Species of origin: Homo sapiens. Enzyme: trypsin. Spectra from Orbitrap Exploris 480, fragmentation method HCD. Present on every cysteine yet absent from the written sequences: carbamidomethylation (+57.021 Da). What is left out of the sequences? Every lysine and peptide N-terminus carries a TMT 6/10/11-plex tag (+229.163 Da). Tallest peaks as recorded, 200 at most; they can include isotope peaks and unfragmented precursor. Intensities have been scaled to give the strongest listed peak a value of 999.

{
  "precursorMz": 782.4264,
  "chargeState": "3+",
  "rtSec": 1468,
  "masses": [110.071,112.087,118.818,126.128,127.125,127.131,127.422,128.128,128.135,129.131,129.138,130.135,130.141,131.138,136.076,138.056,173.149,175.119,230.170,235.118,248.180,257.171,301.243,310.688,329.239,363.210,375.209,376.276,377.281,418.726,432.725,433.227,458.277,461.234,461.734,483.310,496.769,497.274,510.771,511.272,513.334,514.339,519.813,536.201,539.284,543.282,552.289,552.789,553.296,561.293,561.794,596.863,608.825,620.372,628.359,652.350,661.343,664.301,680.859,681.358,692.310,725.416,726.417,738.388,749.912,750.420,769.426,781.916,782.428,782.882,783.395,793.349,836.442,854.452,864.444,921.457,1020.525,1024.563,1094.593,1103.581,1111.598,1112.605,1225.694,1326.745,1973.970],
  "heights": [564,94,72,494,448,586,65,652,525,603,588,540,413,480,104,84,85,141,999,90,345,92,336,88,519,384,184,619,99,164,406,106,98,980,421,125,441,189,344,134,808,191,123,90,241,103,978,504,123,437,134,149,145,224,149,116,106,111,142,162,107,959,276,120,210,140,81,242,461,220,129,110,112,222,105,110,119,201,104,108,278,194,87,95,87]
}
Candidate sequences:
1) VPGHEDGVTISGLEPDHK - 0.90
Formula: C97[13C]8H167N25[15N]2O33; Share of listed intensity explained: 80%; Bond coverage: 15 of 17; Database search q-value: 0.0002; Protein match: Tenascin-X (TNXB, P22105); Organism: Homo sapiens; Measured neutral mass: 2344.257 Da; Residues whose order the peaks leave open: P2-G3, G12-L13
Fragment annotation: imm(H) at 110.071, reporter at 126.128, reporter at 127.125, reporter at 127.131, reporter at 128.128, reporter at 128.135, reporter at 129.131, reporter at 129.138, reporter at 130.135, reporter at 130.141, reporter at 131.138, cleaved tag at 230.170, y_2++ at 257.171, a_1 at 301.243, b_4++ at 310.688, b_1 at 329.239, y_4++ at 363.210, b_5++ at 375.209, y_1 at 376.276, y_1 13C at 377.281, y_5-H2O++ at 418.726, b_6++ at 432.725, b_6++ 13C at 433.227, b_7++ at 461.234, b_7++ 13C at 461.734, b_3 at 483.310, b_8++ at 510.771, b_8++ 13C at 511.272, y_2 at 513.334, y_2 13C at 514.339, b_9-H2O++ at 552.289, b_9-H2O++ 13C at 552.789, b_9-H2O++ 13C2 at 553.296, b_9++ at 561.293, b_9++ 13C at 561.794, b_10-H2O++ at 608.825, b_4 at 620.372, y_3 at 628.359, b_11-H2O++ at 652.350, b_11++ at 661.343, b_12-H2O++ at 680.859, b_12-H2O++ 13C at 681.358, y_4 at 725.416, y_4 13C at 726.417, y_5-H2O at 836.442, y_5 at 854.452, b_6 at 864.444, b_7 at 921.457, b_8 at 1020.525, y_7 at 1024.563, b_9-H2O at 1103.581, y_8 at 1111.598, y_8 13C at 1112.605